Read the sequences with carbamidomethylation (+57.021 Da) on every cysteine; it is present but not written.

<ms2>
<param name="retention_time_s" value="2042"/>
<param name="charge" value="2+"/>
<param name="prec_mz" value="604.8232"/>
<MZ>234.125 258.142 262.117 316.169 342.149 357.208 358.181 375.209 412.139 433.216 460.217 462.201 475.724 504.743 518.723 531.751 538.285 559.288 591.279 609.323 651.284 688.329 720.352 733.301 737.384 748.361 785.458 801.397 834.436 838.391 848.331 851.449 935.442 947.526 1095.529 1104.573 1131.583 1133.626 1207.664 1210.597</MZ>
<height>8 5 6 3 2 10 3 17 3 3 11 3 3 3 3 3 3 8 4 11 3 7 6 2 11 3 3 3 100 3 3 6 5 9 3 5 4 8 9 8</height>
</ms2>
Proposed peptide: NFLPQAYVEK - 99%
PTMs: none; Molecular formula: C57H85N13O16; Calculated mass: 1207.6237 Da; Precursor mass error: +6.7 ppm; Bonds covered: 5 of 9; Observed mass: 1207.632 Da; Residues whose order the peaks leave open: N1-F2, Y7-K10
Explained peaks: 234.125 [a2], 258.142 [y2-H2O], 262.117 [b2], 357.208 [y3-H2O], 358.181 [b3-NH3], 375.209 [b3], 460.217 [internal PQAY], 538.285 [y4], 559.288 [internal PQAYV], 609.323 [y5], 688.329 [internal PQAYVE], 720.352 [y6-NH3], 737.384 [y6], 834.436 [y7], 947.526 [y8]

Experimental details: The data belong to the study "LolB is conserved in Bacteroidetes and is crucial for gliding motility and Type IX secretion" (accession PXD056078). The analysed material came from Flavobacterium johnsoniae. The peptides result from digestion with trypsin. Instrument: timsTOF Pro.